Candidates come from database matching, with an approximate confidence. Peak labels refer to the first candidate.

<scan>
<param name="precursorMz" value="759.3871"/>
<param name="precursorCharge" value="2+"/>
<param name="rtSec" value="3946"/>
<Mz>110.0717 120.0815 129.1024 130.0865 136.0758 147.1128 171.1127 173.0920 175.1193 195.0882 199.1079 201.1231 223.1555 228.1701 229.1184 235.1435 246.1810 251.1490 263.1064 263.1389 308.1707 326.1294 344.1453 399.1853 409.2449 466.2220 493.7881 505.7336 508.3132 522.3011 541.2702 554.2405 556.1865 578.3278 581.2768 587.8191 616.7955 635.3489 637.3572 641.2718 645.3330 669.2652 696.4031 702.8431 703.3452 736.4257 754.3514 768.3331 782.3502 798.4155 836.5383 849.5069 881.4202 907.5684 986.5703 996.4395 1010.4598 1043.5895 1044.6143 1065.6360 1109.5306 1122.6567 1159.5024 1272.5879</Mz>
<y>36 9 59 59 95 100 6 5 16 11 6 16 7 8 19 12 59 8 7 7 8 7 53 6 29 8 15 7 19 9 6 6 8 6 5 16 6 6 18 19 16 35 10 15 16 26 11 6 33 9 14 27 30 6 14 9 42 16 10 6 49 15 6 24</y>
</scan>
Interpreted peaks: y1 +K 147.11 | y2 +V 246.18 | y3 +Y 409.24 | y4 +V 508.31 | y5 +E 637.36 | y6 +V 736.43 | y7 +L 849.51 | y8 +H 986.57 | y8^2 493.79 | y9 +G 1043.59 | y9^2 522.30 | y10^2 +M 587.82 | y11^2 +D 645.33 | y12^2 +D 702.84 | b2 +ID 229.12 | b3 +D 344.15 | b6 +MGH 669.27 | b7 +L 782.35 | b8 +V 881.42 | b9 +E 1010.46 | b9^2 505.73 | b10 +V 1109.53 | b11 +Y 1272.59 | y1-H2O 129.10 | y1-NH3 130.09 | y2-H2O 228.17 | a2 201.12 | a6 641.27 | a7 754.35 | GH internal 195.09 | HL-CO internal 223.16 | VY-CO internal 235.14 | HL internal 251.15 | VY internal 263.14 | GHL internal 308.17 | MGH internal 326.13 | immonium H 110.07 | immonium Y 136.08 | y12^2 isotope 703.35
Top candidate: IDDMGHLVEVYVK
Confidence: 99%
PTMs: none; Elemental formula: C68H108N16O21S; Monoisotopic mass: 1516.7596 Da; Precursor mass error: +0.1 ppm; Intensity explained: 84%; Cleavages seen: 12 of 12; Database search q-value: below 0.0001; Neutral mass: 1516.760 Da; Residues whose order the peaks leave open: none

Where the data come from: The origin of the sample is Myxococcus xanthus DK 1622. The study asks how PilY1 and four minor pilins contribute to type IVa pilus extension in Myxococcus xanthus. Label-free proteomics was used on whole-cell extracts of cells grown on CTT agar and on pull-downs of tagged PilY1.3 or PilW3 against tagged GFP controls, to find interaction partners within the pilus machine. The sample: strain: DK1622 derivative. Protein cleavage by trypsin. The measurements were made on Q Exactive.